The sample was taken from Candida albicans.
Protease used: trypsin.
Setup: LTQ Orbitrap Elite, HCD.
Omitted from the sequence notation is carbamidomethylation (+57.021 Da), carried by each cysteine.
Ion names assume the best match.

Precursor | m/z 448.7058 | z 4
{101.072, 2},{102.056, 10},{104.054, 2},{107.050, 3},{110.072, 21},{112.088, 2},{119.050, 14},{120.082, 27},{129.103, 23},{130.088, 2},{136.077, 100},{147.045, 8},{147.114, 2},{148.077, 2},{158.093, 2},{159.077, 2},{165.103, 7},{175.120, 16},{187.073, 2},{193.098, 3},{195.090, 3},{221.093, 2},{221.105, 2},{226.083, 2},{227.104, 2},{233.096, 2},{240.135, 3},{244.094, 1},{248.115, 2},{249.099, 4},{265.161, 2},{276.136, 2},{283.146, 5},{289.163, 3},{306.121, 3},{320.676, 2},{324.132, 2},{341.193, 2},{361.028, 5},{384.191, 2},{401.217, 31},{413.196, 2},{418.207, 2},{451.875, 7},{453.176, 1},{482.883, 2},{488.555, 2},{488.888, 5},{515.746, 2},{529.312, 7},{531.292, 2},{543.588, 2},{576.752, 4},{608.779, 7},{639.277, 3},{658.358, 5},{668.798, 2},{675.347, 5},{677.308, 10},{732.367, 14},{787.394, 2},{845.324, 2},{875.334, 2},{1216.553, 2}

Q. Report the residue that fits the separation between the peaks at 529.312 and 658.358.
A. The gap equals 129.046 and corresponds to glutamate (E), which has a residue mass of 129.043.

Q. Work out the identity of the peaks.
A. y1+ +R (175.120) | y3+ +PE (401.217) | y4+ +K (529.312) | y4++ (265.161) | y5+ +E (658.358) | y6+ +E (787.394) | y8++ +EN (515.746) | y10+ +GE (1216.553) | y10++ (608.779) | y11++ +H (677.308) | y11+++ (451.875) | y13+++ +FQ (543.588) | y1-NH3+ (158.093) | y3-NH3+ (384.191) | y5-H2O++ (320.676) | y11-NH3++ (668.798) | a2+ (283.146) | int GE-CO (159.077) | int GE (187.073) | int HG (195.090) | int EN-H2O (226.083) | int PE (227.104) | int EN (244.094) | int FQ (276.136) | int HGE-H2O (306.121) | int HGE (324.132) | int FQH (413.196) | int HGEE (453.176) | imm(Q) (101.072) | imm(E) (102.056) | imm(H) (110.072) | imm(R-NH3) (112.088) | imm(F) (120.082) | imm(Y) (136.077)

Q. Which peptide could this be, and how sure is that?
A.
- YFQHGEENEEKPER (prob. 99%)
Likely also present: YGGSIENR (2+), giving b2+ (221.093) | y2+ (289.163) | y3+ (418.207) | y4+ (531.292) | y6+ (675.347) | y7+ (732.367)